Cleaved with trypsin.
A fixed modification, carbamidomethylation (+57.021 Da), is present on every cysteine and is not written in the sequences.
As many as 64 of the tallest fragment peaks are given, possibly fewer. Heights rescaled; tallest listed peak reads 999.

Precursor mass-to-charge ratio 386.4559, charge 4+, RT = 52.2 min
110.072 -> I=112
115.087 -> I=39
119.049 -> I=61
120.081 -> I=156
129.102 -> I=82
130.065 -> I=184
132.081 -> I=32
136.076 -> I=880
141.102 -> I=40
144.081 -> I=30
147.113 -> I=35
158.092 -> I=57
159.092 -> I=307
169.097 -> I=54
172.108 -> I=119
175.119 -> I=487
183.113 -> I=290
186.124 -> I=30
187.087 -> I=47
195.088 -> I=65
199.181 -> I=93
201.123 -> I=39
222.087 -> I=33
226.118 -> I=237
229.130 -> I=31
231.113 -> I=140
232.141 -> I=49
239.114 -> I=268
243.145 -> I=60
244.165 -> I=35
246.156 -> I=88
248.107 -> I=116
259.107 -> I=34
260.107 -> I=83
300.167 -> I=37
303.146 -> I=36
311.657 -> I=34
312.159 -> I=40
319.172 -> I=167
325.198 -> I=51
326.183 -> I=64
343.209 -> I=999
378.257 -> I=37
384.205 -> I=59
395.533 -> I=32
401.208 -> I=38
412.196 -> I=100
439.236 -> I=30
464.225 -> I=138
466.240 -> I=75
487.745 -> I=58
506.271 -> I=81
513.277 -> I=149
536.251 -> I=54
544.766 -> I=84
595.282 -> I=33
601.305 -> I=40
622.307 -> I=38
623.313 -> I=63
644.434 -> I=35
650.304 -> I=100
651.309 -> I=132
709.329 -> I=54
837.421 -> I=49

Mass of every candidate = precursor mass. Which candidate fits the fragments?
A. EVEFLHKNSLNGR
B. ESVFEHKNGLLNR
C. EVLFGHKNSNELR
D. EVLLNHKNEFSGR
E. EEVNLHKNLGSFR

D

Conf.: 99%
Assigned peaks: 175.119: y_1+; 232.141: y_2+; 319.172: y_3+; 466.240: y_4+; 595.282: y_5+; 709.329: y_6+; 837.421: y_7+; 487.745: y_8++; 544.766: y_9++; 601.305: y_10++; 401.208: y_10+++; 158.092: y_1-NH3+; 536.251: y_9-NH3++; 201.123: a_2+; 110.072: immonium H; 120.081: immonium F
Probably mixed in: THPQWYPAR, charge 3, m/z 385.86; its peaks: 239.114: b_2+; 246.156: y_2+; 343.209: y_3+; 464.225: b_4+; 506.271: y_4+; 650.304: b_5+